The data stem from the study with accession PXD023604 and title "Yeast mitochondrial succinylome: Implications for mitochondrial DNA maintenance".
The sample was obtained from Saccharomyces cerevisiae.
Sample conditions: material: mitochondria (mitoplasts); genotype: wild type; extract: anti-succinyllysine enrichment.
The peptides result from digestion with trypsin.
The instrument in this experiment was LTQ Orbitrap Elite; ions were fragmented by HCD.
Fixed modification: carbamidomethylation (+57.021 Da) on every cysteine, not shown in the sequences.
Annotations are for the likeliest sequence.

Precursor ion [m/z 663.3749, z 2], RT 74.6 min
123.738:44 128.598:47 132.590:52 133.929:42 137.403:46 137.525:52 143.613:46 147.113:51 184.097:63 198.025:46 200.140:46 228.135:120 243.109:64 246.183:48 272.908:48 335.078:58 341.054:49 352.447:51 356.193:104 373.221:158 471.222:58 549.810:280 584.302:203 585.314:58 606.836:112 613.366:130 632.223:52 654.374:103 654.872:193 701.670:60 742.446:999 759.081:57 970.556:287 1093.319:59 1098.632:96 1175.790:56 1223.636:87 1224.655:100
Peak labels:
147.113  y1
246.183  y2
742.446  y7
970.556  y8
549.810  y9^2
606.836  y10^2
228.135  b2
356.193  b3
584.302  b4
200.140  a2
654.374  precursor-H2O^2
654.872  precursor-NH3^2
243.109  internal NQ
471.222  internal NQK[Succinyl]
Top hit: LNQK[Succinyl]PVNSVVK
Confidence: almost certain, 99%
Other candidates: none in contention
Chemical formula: C58H100N16O19; Mass error: +0.1 ppm; Explained intensity: 63%; Bond coverage: 6 of 10; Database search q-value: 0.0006; Taxon: Saccharomyces cerevisiae; Order not shown by the fragments: P5-V9